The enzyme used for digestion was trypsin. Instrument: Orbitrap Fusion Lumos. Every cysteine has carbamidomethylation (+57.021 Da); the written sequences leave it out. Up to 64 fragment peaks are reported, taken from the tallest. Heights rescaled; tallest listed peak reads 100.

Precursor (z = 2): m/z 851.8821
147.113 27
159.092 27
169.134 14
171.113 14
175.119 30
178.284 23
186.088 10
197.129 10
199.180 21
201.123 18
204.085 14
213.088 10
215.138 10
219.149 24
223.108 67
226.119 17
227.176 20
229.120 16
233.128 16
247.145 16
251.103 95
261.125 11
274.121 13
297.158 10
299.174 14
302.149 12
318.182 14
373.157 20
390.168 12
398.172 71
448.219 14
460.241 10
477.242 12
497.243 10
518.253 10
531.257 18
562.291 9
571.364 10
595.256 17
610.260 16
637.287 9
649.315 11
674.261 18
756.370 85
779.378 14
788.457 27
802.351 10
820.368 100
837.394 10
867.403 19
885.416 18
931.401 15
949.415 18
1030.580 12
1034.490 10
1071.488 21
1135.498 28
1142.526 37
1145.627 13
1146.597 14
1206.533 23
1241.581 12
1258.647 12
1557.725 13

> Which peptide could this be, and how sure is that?
SYFVAWEPQM[+15.9949]WN[+0.9840]K 98%

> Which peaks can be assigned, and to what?
147.113 (y1 +K), 448.219 (y3 +WN[+0.9840]), 595.256 (y4 +M[+15.9949]), 820.368 (y6 +PQ), 949.415 (y7 +E), 1135.498 (y8 +W), 1206.533 (y9 +A), 251.103 (b2 +SY), 398.172 (b3 +F), 497.243 (b4 +V), 531.257 (y4-CH4SO), 756.370 (y6-CH4SO), 885.416 (y7-CH4SO), 931.401 (y7-H2O), 1071.488 (y8-CH4SO), 1142.526 (y9-CH4SO), 223.108 (a2), 318.182 (internal FVA), 373.157 (internal PQM[+15.9949]), 674.261 (internal PQM[+15.9949]WN[+0.9840]), 159.092 (imm(W))

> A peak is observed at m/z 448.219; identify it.
Assignment for m/z 448.219: y3, i.e. the last 3 residues (WNK), charge 1+.